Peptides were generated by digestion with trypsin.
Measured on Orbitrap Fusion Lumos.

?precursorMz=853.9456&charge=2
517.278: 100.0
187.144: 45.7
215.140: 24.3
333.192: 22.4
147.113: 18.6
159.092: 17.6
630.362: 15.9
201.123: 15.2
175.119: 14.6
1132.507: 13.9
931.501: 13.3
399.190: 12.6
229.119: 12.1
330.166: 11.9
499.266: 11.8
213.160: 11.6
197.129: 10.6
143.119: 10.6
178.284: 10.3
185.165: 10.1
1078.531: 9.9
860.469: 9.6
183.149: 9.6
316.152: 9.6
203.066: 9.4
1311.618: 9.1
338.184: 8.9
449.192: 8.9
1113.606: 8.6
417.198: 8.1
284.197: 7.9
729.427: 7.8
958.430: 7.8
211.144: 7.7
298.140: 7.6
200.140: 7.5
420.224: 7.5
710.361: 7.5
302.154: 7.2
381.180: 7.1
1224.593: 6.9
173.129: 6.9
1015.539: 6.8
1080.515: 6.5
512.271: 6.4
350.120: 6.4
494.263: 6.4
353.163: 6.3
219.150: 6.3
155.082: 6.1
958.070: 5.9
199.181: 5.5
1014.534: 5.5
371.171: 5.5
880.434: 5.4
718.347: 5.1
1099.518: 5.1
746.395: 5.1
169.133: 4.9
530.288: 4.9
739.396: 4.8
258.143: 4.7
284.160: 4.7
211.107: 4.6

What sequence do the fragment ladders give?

The precursor has m/z 853.9456 and charge 2+, which gives a neutral mass of 1705.877 Da.

y series, C-terminal residue first, counted from water plus a proton (19.018):
y1 147.113: +128.095 = K
y2 333.192: +186.079 = W
y3 420.224: +87.032 = S
y4 517.278: +97.054 = P
y5 630.362: +113.084 = L/I
y6 729.427: +99.065 = V
y7 860.469: +131.042 = M
y8 931.501: +71.032 = A
y9 1078.531: +147.030 = M(+15.99)
Delta (MH+ - last y): 628.35 = a gap of unknown composition

We read the b series from the N-terminus, starting from a proton (1.007):
b2 215.140: +214.133 = a gap that could be L/I + T
b3 330.166: +115.026 = D
b4 417.198: +87.032 = S
b5 530.288: +113.090 = L/I

Joining the ladders at b 530.288 and y 1078.531: 99.07 = V

These singly charged ions give only part of the sequence: <214.133>DSLVM(+15.99)AMVLPSWK. L stands for leucine or isoleucine, which have the same mass.

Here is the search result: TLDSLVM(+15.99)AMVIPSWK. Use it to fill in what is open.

- TL: calculated 214.132, observed 214.133
The whole peptide comes to 1705.878 Da, against 1705.877 measured.

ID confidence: 0.99
Interpreted peaks: 147.113 [y1], 159.092 [Imm-W], 173.129 [internal-SL-CO], 183.149 [internal-IP-CO], 185.165 [internal-LV-CO], 187.144 [a2], 197.129 [b2-H2O], 201.123 [internal-SL], 203.066 [internal-DS], 211.144 [internal-IP], 213.160 [internal-LV], 215.140 [b2], 229.119 [internal-LD], 298.140 [internal-LDS-H2O], 302.154 [internal-AMV], 316.152 [internal-LDS], 330.166 [b3], 333.192 [y2], 350.120 [internal-M(+15.99)AM], 353.163 [internal-PSW-H2O], 371.171 [internal-PSW], 399.190 [b4-H2O], 417.198 [b4], 420.224 [y3], 449.192 [internal-VM(+15.99)AM], 499.266 [y4-H2O], 512.271 [b5-H2O], 517.278 [y4], 530.288 [b5], 630.362 [y5], 729.427 [y6], 860.469 [y7], 931.501 [y8], 1078.531 [y9], 1113.606 [y10-CH4SO]